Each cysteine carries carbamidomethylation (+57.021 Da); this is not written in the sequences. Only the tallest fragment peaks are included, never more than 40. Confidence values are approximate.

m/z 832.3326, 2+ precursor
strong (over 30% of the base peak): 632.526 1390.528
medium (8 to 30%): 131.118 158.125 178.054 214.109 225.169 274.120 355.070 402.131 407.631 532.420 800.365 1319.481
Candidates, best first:
1. LCADDECSMLMYR, 0.90
Formula: C66H106N18O24S4 | Error: -0.2 ppm | Cleavages seen: 3 of 12 | Source protein: Transport and Golgi organization protein 1 homolog (MIA3, Q5JRA6) | Position in protein: 37-49 | Species: Homo sapiens | Order not fixed by the main ion series: L1-C2, D4-C7, S8-R13
Ions assigned:
* 1390.528 = y11
* 1319.481 = y10
* 800.365 = y6
* 274.120 = b2

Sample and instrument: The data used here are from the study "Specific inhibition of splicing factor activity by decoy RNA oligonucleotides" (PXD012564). Sample species: Homo sapiens. Sample conditions: strain: HEK293; material: nuclear extract; extract: biotinylated RNA oligonucleotide pull-down. Enzyme used for proteolysis: trypsin. Source instrument: Q Exactive. Fragments with a clear isotope pattern were recalculated as singly charged ions.